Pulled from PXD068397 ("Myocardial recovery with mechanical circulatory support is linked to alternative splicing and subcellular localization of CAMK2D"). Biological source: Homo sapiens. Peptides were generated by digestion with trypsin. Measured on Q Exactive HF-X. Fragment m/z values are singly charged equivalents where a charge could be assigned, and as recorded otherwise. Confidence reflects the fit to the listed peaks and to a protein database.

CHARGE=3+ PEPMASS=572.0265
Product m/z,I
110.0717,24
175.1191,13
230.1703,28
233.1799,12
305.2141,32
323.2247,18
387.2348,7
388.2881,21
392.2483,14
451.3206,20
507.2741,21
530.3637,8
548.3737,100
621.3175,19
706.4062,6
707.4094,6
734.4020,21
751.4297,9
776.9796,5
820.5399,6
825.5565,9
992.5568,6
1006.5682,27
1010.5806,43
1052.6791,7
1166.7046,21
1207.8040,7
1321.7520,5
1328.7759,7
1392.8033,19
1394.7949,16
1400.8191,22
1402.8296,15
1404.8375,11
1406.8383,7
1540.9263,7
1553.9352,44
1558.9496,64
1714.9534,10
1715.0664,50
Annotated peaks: y1 +K[TMTpro] 451.3206, y2 +P 548.3737, y5 +NIK[TMTpro] 1207.8040, b1 +[TMTpro]-S 392.2483, b2 +D 507.2741, b3 +N 621.3175, b4 +I 734.4020, b5 +K[TMTpro] 1166.7046, y2-H2O 530.3637, a4 706.4062, intact tag 305.2141
Sequence: [TMTpro]-SDNIK[TMTpro]PK[TMTpro] - very high
PTMs: a TMTpro tag on the N-terminus, a TMTpro tag on K5 and a TMTpro tag on K7; Calculated mass: 1713.0607 Da; Intensity explained: 34%; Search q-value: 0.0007; Organism: Homo sapiens; Residues whose order the peaks leave open: none